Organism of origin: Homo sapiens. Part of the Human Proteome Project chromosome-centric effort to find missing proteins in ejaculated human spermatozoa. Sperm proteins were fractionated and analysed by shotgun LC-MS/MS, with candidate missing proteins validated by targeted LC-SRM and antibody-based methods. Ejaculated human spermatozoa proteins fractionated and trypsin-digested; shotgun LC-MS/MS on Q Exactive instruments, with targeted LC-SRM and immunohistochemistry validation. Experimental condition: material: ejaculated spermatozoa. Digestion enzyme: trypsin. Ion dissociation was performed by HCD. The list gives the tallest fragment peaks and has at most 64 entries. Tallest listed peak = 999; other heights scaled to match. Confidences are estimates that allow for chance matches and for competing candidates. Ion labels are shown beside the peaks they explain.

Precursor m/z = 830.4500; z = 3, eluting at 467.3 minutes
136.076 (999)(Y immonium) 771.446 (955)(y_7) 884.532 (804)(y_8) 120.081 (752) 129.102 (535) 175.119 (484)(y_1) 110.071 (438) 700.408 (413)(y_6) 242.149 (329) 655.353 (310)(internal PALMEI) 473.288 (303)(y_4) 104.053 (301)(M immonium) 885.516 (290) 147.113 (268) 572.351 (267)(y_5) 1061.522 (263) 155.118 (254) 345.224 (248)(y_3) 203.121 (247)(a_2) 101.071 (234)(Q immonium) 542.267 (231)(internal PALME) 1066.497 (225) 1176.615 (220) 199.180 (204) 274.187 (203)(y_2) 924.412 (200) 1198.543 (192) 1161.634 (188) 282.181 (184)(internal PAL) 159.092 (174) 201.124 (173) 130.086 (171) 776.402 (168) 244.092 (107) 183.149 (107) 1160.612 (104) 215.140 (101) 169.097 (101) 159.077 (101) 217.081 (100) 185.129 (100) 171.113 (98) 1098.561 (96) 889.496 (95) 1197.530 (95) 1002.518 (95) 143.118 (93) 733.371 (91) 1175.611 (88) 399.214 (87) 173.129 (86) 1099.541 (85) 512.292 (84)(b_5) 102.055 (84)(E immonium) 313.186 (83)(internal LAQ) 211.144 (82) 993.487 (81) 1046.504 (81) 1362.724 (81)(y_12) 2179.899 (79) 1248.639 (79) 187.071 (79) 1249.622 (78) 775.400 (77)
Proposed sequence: VMPALMEILQSDYILAQVQAVR via the M+1 peak
Posterior probability: 0.90
Molecular formula: C111H186N28O32S2
Monoisotopic mass: 2487.3229 Da
Intensity explained: 46%
Bonds covered: 10 of 21
Source protein: Armadillo repeat-containing protein 12 (ARMC12, Q5T9G4)
Location: 190-211
Observed mass: 2488.328 Da (M+1 peak)